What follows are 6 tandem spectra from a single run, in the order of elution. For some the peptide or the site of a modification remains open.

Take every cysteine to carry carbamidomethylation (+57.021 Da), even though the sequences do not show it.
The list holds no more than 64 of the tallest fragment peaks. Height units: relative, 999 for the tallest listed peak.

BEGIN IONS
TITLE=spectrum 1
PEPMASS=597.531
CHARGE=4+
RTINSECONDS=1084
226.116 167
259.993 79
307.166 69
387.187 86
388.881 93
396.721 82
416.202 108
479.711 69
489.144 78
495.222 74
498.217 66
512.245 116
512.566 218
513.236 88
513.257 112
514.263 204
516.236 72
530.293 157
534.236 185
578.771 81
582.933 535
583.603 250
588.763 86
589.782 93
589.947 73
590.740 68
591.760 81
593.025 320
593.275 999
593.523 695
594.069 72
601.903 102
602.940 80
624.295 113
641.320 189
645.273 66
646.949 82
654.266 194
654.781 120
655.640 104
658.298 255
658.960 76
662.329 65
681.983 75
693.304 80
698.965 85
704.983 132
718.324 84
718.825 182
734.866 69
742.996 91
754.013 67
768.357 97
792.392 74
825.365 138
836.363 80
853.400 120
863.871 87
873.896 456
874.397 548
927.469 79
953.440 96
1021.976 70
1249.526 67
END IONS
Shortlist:
  AASAAAASAAAASAASGSPGPGEGSAGGEK (0.60)
  another sequence or form (0.40)
Peak labels: {"514.263": "b7", "513.236": "y12-NH3^2+", "593.025": "precursor-H2O^4+", "593.275": "precursor-NH3^4+", "593.523": "precursor-NH3^4+ iso1"}

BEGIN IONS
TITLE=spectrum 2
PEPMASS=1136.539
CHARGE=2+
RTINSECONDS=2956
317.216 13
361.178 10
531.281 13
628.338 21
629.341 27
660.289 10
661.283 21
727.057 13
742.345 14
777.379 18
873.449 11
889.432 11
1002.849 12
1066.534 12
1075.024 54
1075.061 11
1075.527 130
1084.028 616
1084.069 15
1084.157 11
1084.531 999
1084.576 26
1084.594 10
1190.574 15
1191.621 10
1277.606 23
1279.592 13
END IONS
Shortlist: no peptide assigned

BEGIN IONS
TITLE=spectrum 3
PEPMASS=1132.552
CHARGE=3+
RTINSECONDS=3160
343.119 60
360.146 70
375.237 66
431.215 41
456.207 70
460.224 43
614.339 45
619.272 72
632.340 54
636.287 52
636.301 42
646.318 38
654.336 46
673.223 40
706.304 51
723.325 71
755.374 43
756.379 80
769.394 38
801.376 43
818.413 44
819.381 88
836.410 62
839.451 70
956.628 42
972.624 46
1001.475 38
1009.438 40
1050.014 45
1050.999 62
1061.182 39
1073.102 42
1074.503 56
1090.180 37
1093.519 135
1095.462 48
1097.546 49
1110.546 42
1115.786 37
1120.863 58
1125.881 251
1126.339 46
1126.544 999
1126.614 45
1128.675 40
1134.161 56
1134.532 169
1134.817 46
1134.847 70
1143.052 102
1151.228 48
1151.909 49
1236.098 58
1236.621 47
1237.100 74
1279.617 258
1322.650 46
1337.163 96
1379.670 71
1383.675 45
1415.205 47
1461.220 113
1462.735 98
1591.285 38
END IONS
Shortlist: no reliable match

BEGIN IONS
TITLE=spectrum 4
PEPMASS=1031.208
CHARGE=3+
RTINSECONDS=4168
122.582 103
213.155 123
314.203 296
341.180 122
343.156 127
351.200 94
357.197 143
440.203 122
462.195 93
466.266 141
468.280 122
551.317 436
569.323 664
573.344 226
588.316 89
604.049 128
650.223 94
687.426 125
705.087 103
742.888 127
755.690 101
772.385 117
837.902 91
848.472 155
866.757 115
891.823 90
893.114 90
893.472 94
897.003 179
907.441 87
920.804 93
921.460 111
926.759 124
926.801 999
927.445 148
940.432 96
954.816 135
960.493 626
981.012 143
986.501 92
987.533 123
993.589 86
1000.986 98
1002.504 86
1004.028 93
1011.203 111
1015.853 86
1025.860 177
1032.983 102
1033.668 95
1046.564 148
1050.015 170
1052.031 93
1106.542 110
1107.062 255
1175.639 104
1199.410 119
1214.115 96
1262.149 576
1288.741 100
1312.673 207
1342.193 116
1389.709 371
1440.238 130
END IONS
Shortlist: unknown

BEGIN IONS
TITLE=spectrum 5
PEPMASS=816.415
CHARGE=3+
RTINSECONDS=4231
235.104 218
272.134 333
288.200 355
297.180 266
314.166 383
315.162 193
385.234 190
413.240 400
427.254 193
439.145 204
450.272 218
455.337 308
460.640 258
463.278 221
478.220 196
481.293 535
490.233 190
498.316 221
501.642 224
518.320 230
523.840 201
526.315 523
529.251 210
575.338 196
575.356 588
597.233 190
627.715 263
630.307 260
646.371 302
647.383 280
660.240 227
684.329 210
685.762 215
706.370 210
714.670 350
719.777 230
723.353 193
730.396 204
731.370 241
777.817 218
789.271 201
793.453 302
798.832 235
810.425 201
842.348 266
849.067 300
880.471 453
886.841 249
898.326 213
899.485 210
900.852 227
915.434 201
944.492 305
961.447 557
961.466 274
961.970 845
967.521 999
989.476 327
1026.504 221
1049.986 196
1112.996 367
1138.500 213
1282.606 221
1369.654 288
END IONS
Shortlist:
  IEAVLPQCDLNNLSSFATSVLR (0.90)
Cleavages seen: 10 of 21
From protein: FAST kinase domain-containing protein 1, mitochondrial (FASTKD1, Q53R41)
Residues: 439-460
Species: Homo sapiens
Peak labels: {"288.200": "y2 +LR", "575.356": "y5 +TSV", "646.371": "y6 +A", "793.453": "y7 +F", "880.471": "y8 +S", "967.521": "y9 +S", "961.466": "y17^2+", "314.166": "b3 +IEA", "413.240": "b4 +V", "526.315": "b5 +L", "1026.504": "b9", "810.425": "precursor-H2O^3+", "315.162": "int(NLS)"}

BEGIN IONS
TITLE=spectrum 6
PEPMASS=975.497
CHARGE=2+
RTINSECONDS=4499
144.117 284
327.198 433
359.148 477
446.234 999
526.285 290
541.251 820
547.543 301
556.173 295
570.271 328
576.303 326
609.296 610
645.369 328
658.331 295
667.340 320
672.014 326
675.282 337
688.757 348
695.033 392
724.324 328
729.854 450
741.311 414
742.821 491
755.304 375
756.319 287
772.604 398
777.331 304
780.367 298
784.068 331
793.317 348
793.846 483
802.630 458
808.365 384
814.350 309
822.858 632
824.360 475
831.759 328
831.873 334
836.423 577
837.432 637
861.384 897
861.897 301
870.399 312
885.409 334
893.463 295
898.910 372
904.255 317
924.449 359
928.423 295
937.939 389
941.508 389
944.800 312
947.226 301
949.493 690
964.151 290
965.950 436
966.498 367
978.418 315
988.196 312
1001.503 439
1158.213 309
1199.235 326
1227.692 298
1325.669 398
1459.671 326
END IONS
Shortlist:
  DSGVVSLIETLLNYPSSR (0.45)
  another sequence or form (0.55)
Peak labels: {"446.234": "y4", "609.296": "y5 +Y", "836.423": "y7 +LN", "949.493": "y8 +L", "359.148": "b4", "658.331": "b7 +VSL", "1001.503": "b10 +IET", "1227.692": "b12 +LL", "966.498": "precursor-H2O^2+"}

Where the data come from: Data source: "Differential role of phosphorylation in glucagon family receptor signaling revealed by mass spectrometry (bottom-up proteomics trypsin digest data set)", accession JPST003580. The sample was prepared from Homo sapiens. Recorded for this sample: strain: FreeStyle 293-F; material: cells; treatment: vehicle (DMSO); time: 10 min. The protease used was trypsin.